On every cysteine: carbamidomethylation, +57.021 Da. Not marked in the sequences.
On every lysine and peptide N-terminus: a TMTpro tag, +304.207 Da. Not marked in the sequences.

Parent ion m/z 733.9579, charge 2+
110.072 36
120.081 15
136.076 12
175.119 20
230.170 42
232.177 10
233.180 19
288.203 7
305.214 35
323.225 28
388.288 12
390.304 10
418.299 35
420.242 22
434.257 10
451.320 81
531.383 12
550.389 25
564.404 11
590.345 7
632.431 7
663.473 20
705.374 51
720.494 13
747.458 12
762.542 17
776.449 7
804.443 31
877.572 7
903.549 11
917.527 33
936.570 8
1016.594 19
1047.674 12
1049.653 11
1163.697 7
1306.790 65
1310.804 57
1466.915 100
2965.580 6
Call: N(deam)GLDVLVK
ID confidence: 99%
Alternatives: -
PTMs: deamidation on N1 | Bonds covered: 6 of 7 | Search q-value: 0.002 | Source protein: Mitochondrial 2-oxoglutarate/malate carrier protein (SLC25A11, A0A9F2RBH9) | Location: 77-84 | Precursor neutral mass: 1465.901 Da | Residues whose order the peaks leave open: G2-L3
Fragment matches: 1466.92 [parent] | 451.32 [y(1)] | 705.37 [b(4)] | 305.21 [whole tag] | 917.53 [b(6)] | 804.44 [b(5)] | 550.39 [y(2)] | 420.24 [b(1)] | 663.47 [y(3)] | 1016.59 [b(7)] | 762.54 [y(4)] | 1047.67 [y(7)] | 590.35 [b(3)] | 776.45 [a(5)] | 877.57 [y(5)]

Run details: Sample: Python bivittatus. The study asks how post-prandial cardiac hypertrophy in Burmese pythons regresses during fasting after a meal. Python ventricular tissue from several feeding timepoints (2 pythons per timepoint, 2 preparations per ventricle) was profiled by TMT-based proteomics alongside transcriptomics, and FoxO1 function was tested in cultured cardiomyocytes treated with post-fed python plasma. Sample details: material: heart ventricle tissue; mixed: pooled feeding timepoints (TMT multiplex). Digestion was done with trypsin. The instrument used was Q Exactive HF-X. Charge deconvolution was applied to those fragments whose charge was readable.